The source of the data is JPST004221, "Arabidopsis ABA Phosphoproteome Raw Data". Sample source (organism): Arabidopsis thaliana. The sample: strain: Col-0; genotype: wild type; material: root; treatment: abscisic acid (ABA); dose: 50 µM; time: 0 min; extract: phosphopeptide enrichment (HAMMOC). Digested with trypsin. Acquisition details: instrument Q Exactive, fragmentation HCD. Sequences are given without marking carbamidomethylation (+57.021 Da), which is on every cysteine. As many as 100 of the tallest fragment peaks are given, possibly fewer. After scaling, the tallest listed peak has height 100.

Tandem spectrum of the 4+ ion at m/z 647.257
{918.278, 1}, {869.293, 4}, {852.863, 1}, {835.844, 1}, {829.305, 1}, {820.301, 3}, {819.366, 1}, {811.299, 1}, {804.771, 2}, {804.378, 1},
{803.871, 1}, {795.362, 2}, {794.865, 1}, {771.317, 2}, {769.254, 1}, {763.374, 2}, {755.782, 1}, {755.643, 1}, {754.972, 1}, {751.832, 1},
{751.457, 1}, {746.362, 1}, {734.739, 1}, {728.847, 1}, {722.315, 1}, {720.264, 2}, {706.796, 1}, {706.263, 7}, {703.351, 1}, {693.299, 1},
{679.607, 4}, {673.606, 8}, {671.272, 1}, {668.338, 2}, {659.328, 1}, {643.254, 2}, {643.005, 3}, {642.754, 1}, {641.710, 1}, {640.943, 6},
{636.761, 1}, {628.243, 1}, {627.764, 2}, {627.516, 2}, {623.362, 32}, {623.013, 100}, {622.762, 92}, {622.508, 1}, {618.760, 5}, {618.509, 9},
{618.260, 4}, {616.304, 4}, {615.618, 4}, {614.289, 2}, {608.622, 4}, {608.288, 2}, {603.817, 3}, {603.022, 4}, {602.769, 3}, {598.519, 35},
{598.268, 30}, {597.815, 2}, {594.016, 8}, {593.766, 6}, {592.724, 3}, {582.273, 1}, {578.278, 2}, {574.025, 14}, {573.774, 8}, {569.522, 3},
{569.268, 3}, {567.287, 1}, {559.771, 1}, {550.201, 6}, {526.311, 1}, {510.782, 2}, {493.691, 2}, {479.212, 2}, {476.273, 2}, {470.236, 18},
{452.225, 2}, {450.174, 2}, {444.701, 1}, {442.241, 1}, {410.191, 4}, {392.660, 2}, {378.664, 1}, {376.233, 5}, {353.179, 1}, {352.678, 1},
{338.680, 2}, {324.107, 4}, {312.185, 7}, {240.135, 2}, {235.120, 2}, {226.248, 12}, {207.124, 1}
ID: RS[+79.9663]PEPHDSS[+79.9663]EADS[+79.9663]AEKPTHIR
Estimated confidence: tentative
Other candidates: RSPEPHDS[+79.9663]S[+79.9663]EADS[+79.9663]AEKPTHIR (tentative)
Neutral mass: 2584.999 Da
Annotation for the leading candidate: prec-H3PO4⁴⁺ iso1 (623.013), prec-H3PO4⁴⁺ (622.762), y5 (623.362), y5²⁺ (312.185), b4 (550.201), y6²⁺ (376.233), y17³⁺ (679.607), b15-H3PO4²⁺ (869.293), b2 (324.107), b10-H3PO4²⁺ (592.724), y11-H3PO4²⁺ (603.817), prec-NH3⁴⁺ (643.005), b4-H3PO4 (452.225), b7²⁺ (450.174), y8²⁺ (476.273), y12-H3PO4²⁺ (668.338), b14-H3PO4²⁺ (804.771), prec-NH3⁴⁺ iso1 (643.254), y9-H3PO4²⁺ (510.782), b6²⁺ (392.660), b8²⁺ (493.691), y13-H3PO4²⁺ (751.832), y6 (751.457), b15²⁺ (918.278), y15-H3PO4²⁺ (852.863), b13-H3PO4²⁺ (769.254), y4 (526.311), y19³⁺ (754.972), b12²⁺ (734.739), prec-H2O⁴⁺ (642.754), b8-H3PO4²⁺ (444.701), b10²⁺ (641.710), y9²⁺ (559.771), b11-H3PO4²⁺ (628.243)